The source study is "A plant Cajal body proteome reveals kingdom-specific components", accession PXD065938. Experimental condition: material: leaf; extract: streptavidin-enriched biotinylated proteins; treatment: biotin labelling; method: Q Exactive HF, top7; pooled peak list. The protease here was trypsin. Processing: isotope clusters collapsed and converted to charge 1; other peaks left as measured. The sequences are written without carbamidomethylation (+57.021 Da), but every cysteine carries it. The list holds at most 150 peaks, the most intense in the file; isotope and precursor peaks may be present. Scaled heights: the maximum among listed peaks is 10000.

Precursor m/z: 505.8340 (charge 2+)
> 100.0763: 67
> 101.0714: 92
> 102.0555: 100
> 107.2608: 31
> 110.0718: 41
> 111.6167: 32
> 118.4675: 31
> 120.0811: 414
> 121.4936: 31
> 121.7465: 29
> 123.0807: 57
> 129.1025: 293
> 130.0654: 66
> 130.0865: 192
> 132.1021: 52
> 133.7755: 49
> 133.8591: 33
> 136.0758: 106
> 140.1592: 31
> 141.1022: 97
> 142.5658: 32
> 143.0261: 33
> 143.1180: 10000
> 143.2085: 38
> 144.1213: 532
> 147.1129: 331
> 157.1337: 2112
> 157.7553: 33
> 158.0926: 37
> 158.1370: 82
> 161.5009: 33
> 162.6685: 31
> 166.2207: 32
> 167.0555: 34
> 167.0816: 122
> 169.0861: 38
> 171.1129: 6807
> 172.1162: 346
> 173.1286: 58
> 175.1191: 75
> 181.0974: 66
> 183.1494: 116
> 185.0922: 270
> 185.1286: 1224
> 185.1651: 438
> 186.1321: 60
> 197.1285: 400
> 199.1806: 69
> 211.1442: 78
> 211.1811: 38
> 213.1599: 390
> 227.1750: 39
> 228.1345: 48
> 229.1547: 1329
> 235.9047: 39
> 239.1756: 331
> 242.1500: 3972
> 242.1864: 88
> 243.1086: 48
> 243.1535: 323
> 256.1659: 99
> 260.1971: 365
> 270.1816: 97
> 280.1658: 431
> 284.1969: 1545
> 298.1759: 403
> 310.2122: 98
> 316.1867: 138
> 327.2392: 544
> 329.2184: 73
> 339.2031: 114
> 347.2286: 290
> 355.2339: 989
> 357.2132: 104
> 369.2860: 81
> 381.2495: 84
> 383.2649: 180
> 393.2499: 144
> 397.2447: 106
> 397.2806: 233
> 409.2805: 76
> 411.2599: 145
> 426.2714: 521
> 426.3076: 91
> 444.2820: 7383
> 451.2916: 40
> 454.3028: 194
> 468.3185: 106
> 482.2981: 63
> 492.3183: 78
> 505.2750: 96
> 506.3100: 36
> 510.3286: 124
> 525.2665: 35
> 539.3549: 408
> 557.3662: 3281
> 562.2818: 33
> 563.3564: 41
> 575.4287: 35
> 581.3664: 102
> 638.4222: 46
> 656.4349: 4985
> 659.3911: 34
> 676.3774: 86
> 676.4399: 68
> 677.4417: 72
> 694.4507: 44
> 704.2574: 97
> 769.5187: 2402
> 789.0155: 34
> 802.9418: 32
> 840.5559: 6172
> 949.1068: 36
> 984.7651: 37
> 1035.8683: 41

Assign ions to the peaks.
147.1129: y1 +K, 260.1971: y2 +L, 347.2286: y3 +S, 444.2820: y4 +P, 557.3662: y5 +L, 656.4349: y6 +V, 769.5187: y7 +L, 840.5559: y8 +A, 171.1129: b2 +AV, 242.1500: b3 +A, 355.2339: b4 +L, 454.3028: b5 +V, 129.1025: y1-H2O, 130.0865: y1-NH3, 242.1864: y2-H2O, 329.2184: y3-H2O, 426.2714: y4-H2O, 539.3549: y5-H2O, 270.1816: y5-H2O++, 638.4222: y6-H2O, 143.1180: a2, 327.2392: a4, 426.3076: a5, 157.1337: int(AL-CO), 167.0816: int(PS-H2O), 183.1494: int(LP-CO), 185.0922: int(PS), 185.1286: int(AL), 185.1651: int(LV-CO), 211.1442: int(LP), 213.1599: int(LV), 280.1658: int(LPS-H2O), 284.1969: int(VAL), 298.1759: int(LPS), 310.2122: int(VLP), 383.2649: int(VALV), 397.2447: int(VLPS), 397.2806: int(ALVL), 411.2599: int(LPSL), 144.1213: a2 isotope, 158.1370: int(AL-CO) isotope, 172.1162: b2 isotope, 186.1321: int(AL) isotope, 243.1535: b3 isotope

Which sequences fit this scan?
AVALVLPSLK (99%)

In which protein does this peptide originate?
Glyceraldehyde-3-phosphate dehydrogenase (LOC104246338, A0A1U7YMI0, Nicotiana sylvestris), residues 281 to 290 (other genes whose proteins hold it: 2).